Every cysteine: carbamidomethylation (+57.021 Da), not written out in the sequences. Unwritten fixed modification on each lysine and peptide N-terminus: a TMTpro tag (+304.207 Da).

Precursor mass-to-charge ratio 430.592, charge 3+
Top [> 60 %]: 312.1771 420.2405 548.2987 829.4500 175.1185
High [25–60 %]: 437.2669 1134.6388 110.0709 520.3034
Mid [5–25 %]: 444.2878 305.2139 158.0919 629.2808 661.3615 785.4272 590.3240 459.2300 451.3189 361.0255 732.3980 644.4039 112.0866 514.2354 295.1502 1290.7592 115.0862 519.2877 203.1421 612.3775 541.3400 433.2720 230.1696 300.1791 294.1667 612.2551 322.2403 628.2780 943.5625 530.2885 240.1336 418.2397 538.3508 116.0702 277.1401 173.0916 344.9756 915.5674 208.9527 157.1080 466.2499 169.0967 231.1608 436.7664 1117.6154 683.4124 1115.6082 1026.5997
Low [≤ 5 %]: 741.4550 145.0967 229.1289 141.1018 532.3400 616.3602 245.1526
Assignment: RPAAATATAR - secure
Calculated monoisotopic mass: 1288.7536 Da
Share of listed intensity explained: 29%
Protein's organism: Mus musculus
Precursor neutral mass: 1288.754 Da
Order not fixed by the main ion series: T8-A9
Assigned peaks: y9 at 829.4500, y1 at 175.1185, cleaved tag at 305.2139, y1-NH3 at 158.0919, y7 at 661.3615, y6 at 590.3240, y8 at 732.3980, imm. R-NH3 at 112.0866, y5 at 519.2877, b3-NH3 at 612.3775, b2-NH3 at 541.3400, b7 at 943.5625, int. PAA at 240.1336, y4 at 418.2397, a7 at 915.5674, y1-H2O at 157.1080, b1²⁺ at 231.1608, b6²⁺ at 436.7664, b4-NH3 at 683.4124, b8-H2O at 1026.5997, y2-NH3 at 229.1289

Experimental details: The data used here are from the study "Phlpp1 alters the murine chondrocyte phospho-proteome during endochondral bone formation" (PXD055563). This one is from Mus musculus. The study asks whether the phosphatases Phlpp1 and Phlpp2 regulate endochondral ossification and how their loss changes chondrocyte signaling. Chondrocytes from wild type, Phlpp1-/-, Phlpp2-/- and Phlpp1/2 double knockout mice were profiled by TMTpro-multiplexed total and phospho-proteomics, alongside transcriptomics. Sample conditions: material: chondrocytes; extract: total protein (unenriched); fraction: 10. Cleavage enzyme: trypsin. The mass spectrometer used for acquisition was Orbitrap Fusion Lumos.